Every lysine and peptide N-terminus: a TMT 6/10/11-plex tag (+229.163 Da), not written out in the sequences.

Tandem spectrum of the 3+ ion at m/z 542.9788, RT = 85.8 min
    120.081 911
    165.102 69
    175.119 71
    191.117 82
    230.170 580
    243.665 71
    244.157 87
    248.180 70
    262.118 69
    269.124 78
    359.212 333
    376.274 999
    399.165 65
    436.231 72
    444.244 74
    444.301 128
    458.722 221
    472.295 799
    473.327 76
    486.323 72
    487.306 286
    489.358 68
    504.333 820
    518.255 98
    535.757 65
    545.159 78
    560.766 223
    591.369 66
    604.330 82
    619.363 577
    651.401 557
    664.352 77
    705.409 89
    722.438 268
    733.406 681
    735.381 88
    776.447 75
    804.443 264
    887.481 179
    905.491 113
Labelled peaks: 376.274 y1, 504.333 y2, 651.401 y3, 722.438 y4, 359.212 b1, 472.295 b2, 619.363 b3, 733.406 b4, 804.443 b5, 905.491 b6, 486.323 y2-H2O, 487.306 y2-NH3, 244.157 y2-NH3^2, 705.409 y4-NH3, 887.481 b6-H2O, 444.301 a2, 591.369 a3, 776.447 a5, 262.118 internal-FN, 120.081 imm. F, 230.170 whole tag
Candidate: EIFNATAFQK - 0.99
Chemical formula: C70[13C]8H121N15[15N]2O20; Calculated monoisotopic mass: 1625.9183 Da; Matched intensity: 82%; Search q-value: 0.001; Measured neutral mass: 1625.915 Da; Residues whose order the peaks leave open: none

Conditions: Species of origin: Drosophila melanogaster. Protein digestion was performed with trypsin. The mass spectrometer used was Orbitrap Fusion, with HCD as the fragmentation method.